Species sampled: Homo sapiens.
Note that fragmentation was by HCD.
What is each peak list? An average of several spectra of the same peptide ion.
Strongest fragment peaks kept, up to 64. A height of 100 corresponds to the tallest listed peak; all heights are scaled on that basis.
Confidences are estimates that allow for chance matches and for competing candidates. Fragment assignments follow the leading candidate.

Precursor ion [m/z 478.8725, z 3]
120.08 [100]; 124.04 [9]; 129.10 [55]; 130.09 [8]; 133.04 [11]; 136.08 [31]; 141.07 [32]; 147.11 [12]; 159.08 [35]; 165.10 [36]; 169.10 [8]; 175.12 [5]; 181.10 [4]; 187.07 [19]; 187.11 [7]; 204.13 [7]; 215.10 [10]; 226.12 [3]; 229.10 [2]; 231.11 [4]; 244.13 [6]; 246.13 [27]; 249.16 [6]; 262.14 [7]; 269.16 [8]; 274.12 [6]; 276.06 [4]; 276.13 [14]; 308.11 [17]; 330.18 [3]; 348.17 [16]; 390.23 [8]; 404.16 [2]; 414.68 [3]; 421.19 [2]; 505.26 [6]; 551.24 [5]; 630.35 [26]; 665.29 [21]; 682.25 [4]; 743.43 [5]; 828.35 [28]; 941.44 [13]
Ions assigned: y1 at 147.11; y2 at 262.14; y3 at 390.23; y4 at 505.26; y5 at 665.29; y6 at 828.35; y6^2 at 414.68; y7 at 941.44; y8^2 at 551.24; b2 at 187.07; y1-18 at 129.10; y1-17 at 130.09; y2-18 at 244.13; y3-17^2 at 187.11; a2 at 159.08; int. C[+57.0215]L-28 at 246.13; int. C[+57.0215]L at 274.12; int. C[+57.0215]D at 276.06; int. FC[+57.0215] at 308.11; int. C[+57.0215]DK at 404.16; int. FC[+57.0215]L at 421.19; Imm-F at 120.08; Imm-C(cam) at 133.04; Imm-Y at 136.08
ID: GEFC[+57.0215]LYC[+57.0215]DKDK
Match confidence: high
Molecular formula: C61H91N15O21S2; Monoisotopic mass: 1433.5955 Da; Backbone bonds with an ion: 9 of 10; From protein: Interleukin-37 (IL37, Q9NZH6); Location: 116-126; Stretches of unproven order: G1-E2